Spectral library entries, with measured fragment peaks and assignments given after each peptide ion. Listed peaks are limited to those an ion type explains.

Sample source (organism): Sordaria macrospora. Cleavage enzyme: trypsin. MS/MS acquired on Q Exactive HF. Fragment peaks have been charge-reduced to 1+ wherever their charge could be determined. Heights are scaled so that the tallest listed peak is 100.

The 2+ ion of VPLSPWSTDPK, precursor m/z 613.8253
86.0972 23 imm. L/I
129.1027 17 y1-H2O
130.0867 3 y1-NH3
147.1131 11 y1
159.0917 6 imm. W
169.1339 18 a2
183.1496 25 internal PL-CO
197.1290 24 b2
201.1239 4 internal LS
211.1445 19 internal PL
226.1556 15 y2-H2O
244.1660 100 y2
280.1664 5 internal PLS-H2O
284.1394 7 internal PW
298.1767 21 internal PLS
310.2124 5 b3
371.1708 6 internal SPW
397.2458 10 b4
547.2740 6 y5
587.2466 37 internal PWSTD
733.3560 4 y6
830.4064 33 y7
917.4393 32 y8
983.4830 11 b9
1030.5225 16 y9
1127.5784 17 y10
Certainty: 0.99

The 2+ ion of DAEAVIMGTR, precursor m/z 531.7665
86.0972 87 imm. L/I
102.0554 19 imm. E
159.0770 80 a2
175.1193 26 y1
187.0723 67 b2
201.0877 26 internal AE
316.1152 51 b3
333.1877 34 y3
387.1522 43 b4
464.2305 51 y4
486.2197 11 b5
577.3148 100 y5
676.3840 63 y6
747.4199 57 y7
876.4624 30 y8
Certainty: 0.99